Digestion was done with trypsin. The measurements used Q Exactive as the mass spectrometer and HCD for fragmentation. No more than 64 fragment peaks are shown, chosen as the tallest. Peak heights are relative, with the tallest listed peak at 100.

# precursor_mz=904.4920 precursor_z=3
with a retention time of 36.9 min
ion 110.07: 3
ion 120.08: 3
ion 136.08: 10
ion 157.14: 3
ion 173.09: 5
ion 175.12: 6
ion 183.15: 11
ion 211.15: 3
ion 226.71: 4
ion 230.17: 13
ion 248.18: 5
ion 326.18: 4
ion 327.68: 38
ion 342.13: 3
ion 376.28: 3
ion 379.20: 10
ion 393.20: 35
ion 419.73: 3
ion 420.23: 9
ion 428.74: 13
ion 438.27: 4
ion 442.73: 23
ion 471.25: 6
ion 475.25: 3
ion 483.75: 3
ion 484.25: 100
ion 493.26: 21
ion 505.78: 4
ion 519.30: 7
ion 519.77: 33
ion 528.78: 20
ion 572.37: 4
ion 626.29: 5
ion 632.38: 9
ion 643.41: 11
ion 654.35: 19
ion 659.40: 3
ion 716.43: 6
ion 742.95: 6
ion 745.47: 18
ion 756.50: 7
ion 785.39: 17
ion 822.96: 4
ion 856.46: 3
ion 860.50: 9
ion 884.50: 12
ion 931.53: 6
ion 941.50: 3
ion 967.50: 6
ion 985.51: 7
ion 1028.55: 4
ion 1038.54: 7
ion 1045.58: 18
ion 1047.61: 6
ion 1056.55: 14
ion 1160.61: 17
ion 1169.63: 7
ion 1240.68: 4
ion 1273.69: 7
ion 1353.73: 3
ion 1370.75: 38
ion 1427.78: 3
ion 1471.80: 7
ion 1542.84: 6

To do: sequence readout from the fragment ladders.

The neutral mass is 2710.454 Da for the 3+ precursor at m/z 904.4920.

y series, read from the C-terminus, beginning at water plus a proton (19.018):
y1 175.12: +156.10 = R
y 420.23: +245.11 = a stretch of undetermined residues
y 519.30: +99.07 = V
y 632.38: +113.08 = L/I
y 745.47: +113.09 = L/I
y 860.50: +115.03 = D
y 931.53: +71.03 = A
y 1045.58: +114.05 = N
y 1160.61: +115.03 = D
y 1273.69: +113.08 = L/I
y 1370.75: +97.06 = P
y 1471.80: +101.05 = T
y 1542.84: +71.04 = A
Step from the final y ion to the whole peptide (MH+): 1168.62 = a stretch of undetermined residues

Series: b; read from: N-terminus; start: a proton (1.007):
b2 438.27: +437.26 = a gap consistent with A + H, after taking off the terminal +229.16
b4 654.35: +216.08 = a gap consistent with D + T, or E + S
b5 785.39: +131.04 = M
b7 985.51: +200.12 = a gap consistent with L/I + S, or T + V
b8 1056.55: +71.04 = A
b9 1169.63: +113.08 = L/I
b10 1240.68: +71.05 = A

Reading, N- to C-terminus: [gap 437.26][gap 216.08]M[gap 200.12]ALATPLDNADLLV[gap 245.11]R (unresolved stretches are given as masses). I and L are not distinguished.

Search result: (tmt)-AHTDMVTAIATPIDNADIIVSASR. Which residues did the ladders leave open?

Gap 437.26 -> (tmt)-AH (437.259)
Gap 216.08 -> TD (216.075)
Gap 200.12 -> VT (200.116)
Gap 245.11 -> SAS (245.101)
Peptide mass: 2710.416 Da (calculated).

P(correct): 99%
What each peak is:
m/z 175.12: y1
m/z 420.23: y4
m/z 519.30: y5
m/z 632.38: y6
m/z 745.47: y7
m/z 860.50: y8
m/z 931.53: y9
m/z 1045.58: y10
m/z 1160.61: y11
m/z 1273.69: y12
m/z 1370.75: y13
m/z 1471.80: y14
m/z 1542.84: y15
m/z 438.27: b2
m/z 654.35: b4
m/z 327.68: b4^2+
m/z 785.39: b5
m/z 393.20: b5^2+
m/z 442.73: b6^2+
m/z 985.51: b7
m/z 493.26: b7^2+
m/z 1056.55: b8
m/z 528.78: b8^2+
m/z 1169.63: b9
m/z 1240.68: b10
m/z 1028.55: y10-NH3
m/z 1353.73: y13-NH3
m/z 967.50: b7-H2O
m/z 484.25: b7-H2O^2+
m/z 1038.54: b8-H2O
m/z 519.77: b8-H2O^2+
m/z 173.09: int. TA
m/z 183.15: int. PI-CO
m/z 211.15: int. PI
m/z 326.18: int. PID
m/z 626.29: int. PIDNAD
m/z 110.07: immonium H
m/z 230.17: whole tag